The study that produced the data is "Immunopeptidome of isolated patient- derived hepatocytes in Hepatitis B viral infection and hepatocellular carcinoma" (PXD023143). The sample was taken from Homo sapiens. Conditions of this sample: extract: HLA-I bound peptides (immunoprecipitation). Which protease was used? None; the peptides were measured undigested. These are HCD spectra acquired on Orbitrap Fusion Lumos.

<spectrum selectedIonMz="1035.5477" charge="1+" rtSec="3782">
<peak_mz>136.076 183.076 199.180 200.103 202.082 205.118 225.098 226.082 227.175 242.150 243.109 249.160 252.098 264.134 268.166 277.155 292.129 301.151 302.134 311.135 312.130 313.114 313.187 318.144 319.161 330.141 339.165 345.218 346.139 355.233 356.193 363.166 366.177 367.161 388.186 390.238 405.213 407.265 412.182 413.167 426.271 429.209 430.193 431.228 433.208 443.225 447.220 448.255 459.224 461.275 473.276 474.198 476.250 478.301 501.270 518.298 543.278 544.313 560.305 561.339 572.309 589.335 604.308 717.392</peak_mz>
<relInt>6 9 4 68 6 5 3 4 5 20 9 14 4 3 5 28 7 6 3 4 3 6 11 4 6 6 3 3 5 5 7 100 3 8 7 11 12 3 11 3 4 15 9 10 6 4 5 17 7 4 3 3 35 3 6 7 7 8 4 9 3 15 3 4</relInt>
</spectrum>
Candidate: AQYLLQNSV
Confidence: confident
Modifications: none; Elemental formula: C46H74N12O15; Calculated mass: 1034.5397 Da; Share of listed intensity explained: 76%; Bonds covered: 6 of 8; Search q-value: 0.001; Protein match: Heterogeneous nuclear ribonucleoprotein K (HNRNPK, P61978); Protein's organism: Homo sapiens; Observed mass: 1034.540 Da; Stretches of unproven order: A1-Q2, S8-V9
Peaks accounted for: immonium Y (136.076); int. LL-CO (199.180); b2 (200.103); int. NS (202.082); y2 (205.118); int. LL (227.175); int. LQ (242.150); int. QN (243.109); int. YL-CO (249.160); int. QY-CO (264.134); int. YL (277.155); int. QY (292.129); y3-H2O (301.151); int. QNS-H2O (312.130); y3 (319.161); int. QNS (330.141); int. LLQ (355.233); int. LQN (356.193); b3 (363.166); int. YLL (390.238); int. QYL (405.213); y4-H2O (429.209); y4-NH3 (430.193); int. LQNS (443.225); y4 (447.220); a4 (448.255); b4-NH3 (459.224); b4 (476.250); int. QYLL (518.298); y5-NH3 (543.278); y5 (560.305); a5 (561.339); b5-NH3 (572.309); b5 (589.335); b6 (717.392)